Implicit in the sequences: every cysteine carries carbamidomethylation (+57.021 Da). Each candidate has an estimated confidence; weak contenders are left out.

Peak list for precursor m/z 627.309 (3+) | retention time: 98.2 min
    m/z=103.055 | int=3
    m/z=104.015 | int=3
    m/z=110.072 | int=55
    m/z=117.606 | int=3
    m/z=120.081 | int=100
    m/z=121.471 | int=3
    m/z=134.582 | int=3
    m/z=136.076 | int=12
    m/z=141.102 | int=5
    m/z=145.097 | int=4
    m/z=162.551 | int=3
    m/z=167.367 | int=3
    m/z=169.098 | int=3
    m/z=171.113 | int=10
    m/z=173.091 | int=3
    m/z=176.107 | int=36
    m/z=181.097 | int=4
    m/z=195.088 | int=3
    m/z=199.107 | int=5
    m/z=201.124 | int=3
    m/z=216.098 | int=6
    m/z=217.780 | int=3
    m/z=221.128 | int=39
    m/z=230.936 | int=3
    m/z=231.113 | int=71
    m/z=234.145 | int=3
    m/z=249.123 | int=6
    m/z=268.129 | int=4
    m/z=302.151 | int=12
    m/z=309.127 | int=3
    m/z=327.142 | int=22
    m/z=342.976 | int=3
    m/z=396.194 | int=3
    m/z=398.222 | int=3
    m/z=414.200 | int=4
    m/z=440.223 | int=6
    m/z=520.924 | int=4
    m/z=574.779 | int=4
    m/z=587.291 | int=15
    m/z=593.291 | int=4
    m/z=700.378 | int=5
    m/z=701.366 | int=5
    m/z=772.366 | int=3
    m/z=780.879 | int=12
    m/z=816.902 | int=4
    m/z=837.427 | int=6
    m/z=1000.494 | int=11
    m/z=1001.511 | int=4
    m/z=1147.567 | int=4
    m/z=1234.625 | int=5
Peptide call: FTAPTSQFYHLFLHGN
Estimated probability: 99%
PTMs: none
Share of listed intensity explained: 79%
Protein match: SLIT and NTRK-like protein 1 (SLITRK1, Q96PX8)
Residues: 53-68
Measured neutral mass: 1878.905 Da
Order not fixed by the main ion series: F1-T2, P4-Q7, H14-N16
Ions assigned:
327.142	y3
440.223	y4
587.291	y5
700.378	y6
837.427	y7
1000.494	y8
1147.567	y9
780.879	y13++
520.924	y13+++
249.123	b2
309.127	y3-H2O
772.366	y13-NH3++
231.113	b2-H2O
302.151	b3-H2O
221.128	a2
141.102	int. AP-CO
145.097	int. TA-CO
169.098	int. AP
171.113	int. PT-CO
173.091	int. TA
181.097	int. PT-H2O
195.088	int. HG
199.107	int. PT
216.098	int. SQ
110.072	H immonium
120.081	F immonium
136.076	Y immonium

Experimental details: The biological source of the sample is Homo sapiens. Recorded for this sample: material: cerebrospinal fluid; method: label-free nanoLC-MS/MS, Q Exactive DDA Top12. Fragmentation type: HCD.